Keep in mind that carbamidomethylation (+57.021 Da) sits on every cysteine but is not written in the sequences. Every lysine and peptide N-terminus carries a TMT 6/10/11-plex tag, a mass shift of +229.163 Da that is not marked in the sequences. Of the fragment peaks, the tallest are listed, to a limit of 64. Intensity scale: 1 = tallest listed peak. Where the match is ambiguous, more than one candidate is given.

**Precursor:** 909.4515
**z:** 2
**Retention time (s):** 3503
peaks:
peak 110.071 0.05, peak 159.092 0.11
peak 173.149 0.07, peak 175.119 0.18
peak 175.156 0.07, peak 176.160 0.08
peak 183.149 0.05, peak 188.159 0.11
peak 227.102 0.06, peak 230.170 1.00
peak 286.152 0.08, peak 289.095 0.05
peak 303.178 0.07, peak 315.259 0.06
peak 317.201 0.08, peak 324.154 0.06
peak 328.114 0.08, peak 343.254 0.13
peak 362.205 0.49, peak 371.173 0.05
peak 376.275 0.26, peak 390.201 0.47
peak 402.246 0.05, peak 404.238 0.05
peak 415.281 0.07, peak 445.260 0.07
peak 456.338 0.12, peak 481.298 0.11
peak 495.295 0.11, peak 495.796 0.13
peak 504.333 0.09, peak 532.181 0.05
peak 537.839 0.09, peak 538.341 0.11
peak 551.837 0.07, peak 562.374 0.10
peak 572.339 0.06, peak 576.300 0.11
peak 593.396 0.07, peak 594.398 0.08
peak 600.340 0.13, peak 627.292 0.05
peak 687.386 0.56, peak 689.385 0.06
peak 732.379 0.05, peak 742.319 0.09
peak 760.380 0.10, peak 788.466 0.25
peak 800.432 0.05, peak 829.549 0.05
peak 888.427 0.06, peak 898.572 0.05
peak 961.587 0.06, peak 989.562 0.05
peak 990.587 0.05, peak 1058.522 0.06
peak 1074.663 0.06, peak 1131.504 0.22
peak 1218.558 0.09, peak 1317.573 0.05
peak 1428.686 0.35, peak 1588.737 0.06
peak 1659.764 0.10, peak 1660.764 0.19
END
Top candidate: CPLCQQDWVVQR [0.99]
Modified residues: only the fixed ones; Chemical formula: C75[13C]4H125N22[15N]O22S2; Order not shown by the fragments: P2-L3, Q6-D7
Assigned peaks: imm W 159.092, y1 175.119, cleaved tag 230.170, y2-NH3 286.152, y2 303.178, a1 362.205, internal PLC 371.173, b1 390.201, y3 402.246, internal CQQD 532.181, a3 572.339, b3 600.340, internal PLCQQ 627.292, y5 687.386, internal PLCQQD 742.319, b4 760.380, b5 888.427, y8 1058.522, b7 1131.504, y9 1218.558, b8 1317.573, y11 1428.686

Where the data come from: Organisms in this study: Homo sapiens and Mus musculus. Sample details: method: TMT isobaric labelling, high pH reversed-phase fractionation, nanoLC-MS/MS DDA; fraction: fraction 11. The proteins were cleaved with trypsin. Precursors were fragmented using HCD.